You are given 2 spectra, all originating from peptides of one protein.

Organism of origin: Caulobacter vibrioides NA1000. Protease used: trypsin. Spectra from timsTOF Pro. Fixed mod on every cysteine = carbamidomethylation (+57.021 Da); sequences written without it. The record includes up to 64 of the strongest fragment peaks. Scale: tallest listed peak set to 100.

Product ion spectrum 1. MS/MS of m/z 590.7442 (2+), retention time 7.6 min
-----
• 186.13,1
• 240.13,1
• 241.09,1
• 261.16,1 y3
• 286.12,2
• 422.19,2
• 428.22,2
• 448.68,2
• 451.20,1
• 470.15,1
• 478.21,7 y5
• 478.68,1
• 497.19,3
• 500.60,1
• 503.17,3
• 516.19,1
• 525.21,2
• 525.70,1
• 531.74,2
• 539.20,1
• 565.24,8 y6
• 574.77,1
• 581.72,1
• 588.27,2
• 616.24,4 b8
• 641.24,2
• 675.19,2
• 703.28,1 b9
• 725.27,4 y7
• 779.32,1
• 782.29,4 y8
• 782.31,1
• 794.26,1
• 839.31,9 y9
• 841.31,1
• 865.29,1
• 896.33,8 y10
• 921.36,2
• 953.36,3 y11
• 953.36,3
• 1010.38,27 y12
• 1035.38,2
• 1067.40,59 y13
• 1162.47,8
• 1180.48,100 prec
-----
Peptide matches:
1) IGGGGGGCSGCGGK, almost certain

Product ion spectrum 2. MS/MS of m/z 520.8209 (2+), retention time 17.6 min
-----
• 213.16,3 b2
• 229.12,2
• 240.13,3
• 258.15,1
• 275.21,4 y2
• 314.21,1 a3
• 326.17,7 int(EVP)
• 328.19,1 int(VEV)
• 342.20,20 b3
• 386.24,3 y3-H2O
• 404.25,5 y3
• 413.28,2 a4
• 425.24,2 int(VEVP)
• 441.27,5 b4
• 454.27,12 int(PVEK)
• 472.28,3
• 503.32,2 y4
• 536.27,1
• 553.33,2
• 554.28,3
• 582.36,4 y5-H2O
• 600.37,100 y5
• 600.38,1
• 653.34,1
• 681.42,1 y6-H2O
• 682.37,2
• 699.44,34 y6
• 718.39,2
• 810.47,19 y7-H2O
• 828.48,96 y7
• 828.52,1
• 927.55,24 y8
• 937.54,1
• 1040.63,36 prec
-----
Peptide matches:
1) LVEVPVEKK, almost certain

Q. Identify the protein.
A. Articulin (CCNA_00711, A0A0H3C5D9).

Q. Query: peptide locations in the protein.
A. LVEVPVEKK (103-111), IGGGGGGCSGCGGK (351-364).

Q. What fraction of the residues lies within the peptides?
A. 23 of the 366 residues, or 6%.